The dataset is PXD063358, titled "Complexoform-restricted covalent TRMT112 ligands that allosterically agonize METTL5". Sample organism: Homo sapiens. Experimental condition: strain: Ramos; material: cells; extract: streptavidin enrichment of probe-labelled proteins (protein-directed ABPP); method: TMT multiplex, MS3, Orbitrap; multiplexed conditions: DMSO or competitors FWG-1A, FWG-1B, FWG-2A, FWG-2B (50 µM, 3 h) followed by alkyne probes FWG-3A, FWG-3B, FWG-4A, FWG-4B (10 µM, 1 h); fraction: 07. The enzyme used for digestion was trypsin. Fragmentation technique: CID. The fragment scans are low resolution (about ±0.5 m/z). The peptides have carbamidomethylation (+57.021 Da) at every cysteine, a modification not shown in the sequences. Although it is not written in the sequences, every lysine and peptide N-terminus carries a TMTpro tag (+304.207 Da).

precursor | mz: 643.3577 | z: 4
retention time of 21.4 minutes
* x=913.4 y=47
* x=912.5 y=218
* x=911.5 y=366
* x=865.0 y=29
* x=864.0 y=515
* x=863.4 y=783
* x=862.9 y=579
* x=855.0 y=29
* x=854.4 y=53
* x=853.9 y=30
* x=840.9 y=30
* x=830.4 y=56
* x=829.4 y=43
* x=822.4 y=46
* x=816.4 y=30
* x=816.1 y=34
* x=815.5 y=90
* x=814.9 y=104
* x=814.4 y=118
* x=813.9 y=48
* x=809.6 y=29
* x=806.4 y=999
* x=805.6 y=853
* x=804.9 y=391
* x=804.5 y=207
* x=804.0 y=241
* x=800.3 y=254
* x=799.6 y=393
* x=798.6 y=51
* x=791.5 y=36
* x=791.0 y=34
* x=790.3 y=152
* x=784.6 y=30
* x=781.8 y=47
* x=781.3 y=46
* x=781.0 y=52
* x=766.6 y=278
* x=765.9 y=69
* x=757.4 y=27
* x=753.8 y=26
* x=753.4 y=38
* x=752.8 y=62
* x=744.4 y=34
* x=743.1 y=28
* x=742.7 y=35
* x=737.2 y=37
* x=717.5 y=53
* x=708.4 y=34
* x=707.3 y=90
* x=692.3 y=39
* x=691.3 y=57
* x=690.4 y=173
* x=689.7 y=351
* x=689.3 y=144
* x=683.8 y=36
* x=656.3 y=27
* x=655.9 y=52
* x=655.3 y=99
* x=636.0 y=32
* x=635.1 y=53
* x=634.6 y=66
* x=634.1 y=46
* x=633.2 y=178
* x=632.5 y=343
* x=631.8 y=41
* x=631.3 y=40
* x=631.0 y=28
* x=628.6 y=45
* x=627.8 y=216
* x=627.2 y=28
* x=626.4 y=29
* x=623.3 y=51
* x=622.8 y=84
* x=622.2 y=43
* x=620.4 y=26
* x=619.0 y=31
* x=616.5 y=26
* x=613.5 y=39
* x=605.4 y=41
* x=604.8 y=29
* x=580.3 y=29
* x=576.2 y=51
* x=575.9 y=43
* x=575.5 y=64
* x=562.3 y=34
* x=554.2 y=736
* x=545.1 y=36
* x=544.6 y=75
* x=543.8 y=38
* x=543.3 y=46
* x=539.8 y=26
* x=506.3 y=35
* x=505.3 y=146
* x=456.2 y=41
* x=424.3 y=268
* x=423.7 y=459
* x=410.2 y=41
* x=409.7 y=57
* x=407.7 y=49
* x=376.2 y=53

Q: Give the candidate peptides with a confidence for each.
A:
1) AEGAGRPPPATPPRPPPSTSAVR - confident, 99%

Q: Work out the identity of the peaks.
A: b1 at 376.2, b6 2+ at 423.7, b2 at 505.3, b2 13C at 506.3, b14 3+ at 554.2, b3 at 562.3, y6 at 620.4, y18 3+ at 627.8, b4 at 633.2, b4 13C at 634.1, b11 2+ at 655.3, y21 3+ at 689.7, b5 at 690.4, b5 13C at 691.3, b22 3+ at 799.6, y8 at 814.4, y16 2+ at 814.9, y17 2+ at 863.4, y9 at 911.5, y9 13C at 912.5

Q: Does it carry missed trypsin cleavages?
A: There are none.

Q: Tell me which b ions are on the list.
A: b1, b2, b3, b4, b5, b6, b11, b14 and b22.

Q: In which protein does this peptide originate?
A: Protein FAM110A (FAM110A, Q9BQ89), residues 130 to 152.